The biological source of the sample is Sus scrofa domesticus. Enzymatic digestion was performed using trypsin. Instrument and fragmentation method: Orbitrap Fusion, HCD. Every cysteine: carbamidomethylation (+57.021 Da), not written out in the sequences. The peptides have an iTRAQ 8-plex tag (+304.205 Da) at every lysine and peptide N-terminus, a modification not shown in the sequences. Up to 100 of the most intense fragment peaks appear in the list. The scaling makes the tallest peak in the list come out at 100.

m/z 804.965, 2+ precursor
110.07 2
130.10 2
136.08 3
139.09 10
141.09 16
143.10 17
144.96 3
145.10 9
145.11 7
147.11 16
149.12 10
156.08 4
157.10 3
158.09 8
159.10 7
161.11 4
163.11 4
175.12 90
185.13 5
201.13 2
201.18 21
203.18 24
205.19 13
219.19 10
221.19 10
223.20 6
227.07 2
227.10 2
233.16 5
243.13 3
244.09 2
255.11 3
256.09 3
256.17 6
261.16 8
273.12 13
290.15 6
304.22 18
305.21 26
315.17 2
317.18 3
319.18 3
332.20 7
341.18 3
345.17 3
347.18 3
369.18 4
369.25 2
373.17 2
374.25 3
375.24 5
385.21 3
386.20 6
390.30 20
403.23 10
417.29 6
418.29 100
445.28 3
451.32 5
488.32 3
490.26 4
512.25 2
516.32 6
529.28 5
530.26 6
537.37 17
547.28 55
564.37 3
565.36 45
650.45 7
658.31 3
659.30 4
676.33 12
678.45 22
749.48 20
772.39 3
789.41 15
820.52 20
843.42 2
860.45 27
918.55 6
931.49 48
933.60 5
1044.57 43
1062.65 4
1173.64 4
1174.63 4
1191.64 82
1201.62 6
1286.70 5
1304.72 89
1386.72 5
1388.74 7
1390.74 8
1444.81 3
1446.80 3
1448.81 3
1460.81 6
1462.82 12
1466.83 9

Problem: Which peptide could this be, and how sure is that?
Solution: LFLAALEGSLDR [99%]

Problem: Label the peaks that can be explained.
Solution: [(175.12, "y1"), (290.15, "y2"), (403.23, "y3"), (490.26, "y4"), (547.28, "y5"), (676.33, "y6"), (789.41, "y7"), (860.45, "y8"), (931.49, "y9"), (1044.57, "y10"), (1191.64, "y11"), (418.29, "b1"), (565.36, "b2"), (678.45, "b3"), (749.48, "b4"), (820.52, "b5"), (933.60, "b6"), (1062.65, "b7"), (158.09, "y1-NH3"), (273.12, "y2-NH3"), (386.20, "y3-NH3"), (529.28, "y5-H2O"), (530.26, "y5-NH3"), (658.31, "y6-H2O"), (659.30, "y6-NH3"), (772.39, "y7-NH3"), (843.42, "y8-NH3"), (1173.64, "y11-H2O"), (390.30, "a1"), (537.37, "a2"), (650.45, "a3"), (185.13, "int LA"), (201.13, "int SL"), (233.16, "int FL-CO"), (243.13, "int LE"), (256.17, "int LAA"), (261.16, "int FL"), (332.20, "int FLA"), (369.25, "int LAAL"), (373.17, "int GSLD"), (385.21, "int AALE")]